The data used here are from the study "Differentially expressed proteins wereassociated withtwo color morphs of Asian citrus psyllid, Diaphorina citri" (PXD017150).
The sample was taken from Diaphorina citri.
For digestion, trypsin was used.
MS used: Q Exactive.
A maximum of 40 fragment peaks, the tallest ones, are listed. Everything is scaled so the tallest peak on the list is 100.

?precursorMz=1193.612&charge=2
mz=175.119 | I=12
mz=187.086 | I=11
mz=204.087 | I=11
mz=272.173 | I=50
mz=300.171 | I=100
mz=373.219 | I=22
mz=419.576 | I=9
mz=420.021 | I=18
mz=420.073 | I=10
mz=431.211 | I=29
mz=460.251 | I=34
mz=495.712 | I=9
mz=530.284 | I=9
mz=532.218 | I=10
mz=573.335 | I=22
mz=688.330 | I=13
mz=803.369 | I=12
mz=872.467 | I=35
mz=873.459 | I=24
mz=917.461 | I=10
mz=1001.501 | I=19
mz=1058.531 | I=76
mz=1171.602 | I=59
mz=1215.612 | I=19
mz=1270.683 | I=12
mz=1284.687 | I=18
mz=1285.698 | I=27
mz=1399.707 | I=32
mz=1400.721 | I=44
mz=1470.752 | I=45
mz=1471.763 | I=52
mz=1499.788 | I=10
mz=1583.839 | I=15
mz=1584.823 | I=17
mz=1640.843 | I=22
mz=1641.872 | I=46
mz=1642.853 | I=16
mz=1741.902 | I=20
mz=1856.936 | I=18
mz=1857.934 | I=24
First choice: LWMVDTGLADILGEGNQISTPR (confidence 99%)
Elemental formula: C104H168N28O34S | Share of listed intensity explained: 78% | Precursor neutral mass: 2385.209 Da | Order not fixed by the main ion series: L1-W2, G15-Q17
Explained peaks: 175.119 y1, 272.173 y2, 300.171 b2, 373.219 y3, 431.211 b3, 460.251 y4, 530.284 b4, 573.335 y5, 803.369 b7, 872.467 y8, 1001.501 y9, 1058.531 y10, 1171.602 y11, 1215.612 b11, 1284.687 y12, 1285.698 y12 iso1, 1399.707 y13, 1400.721 y13 iso1, 1470.752 y14, 1471.763 y14 iso1, 1583.839 y15, 1640.843 y16, 1741.902 y17, 1856.936 y18, 1857.934 y18 iso1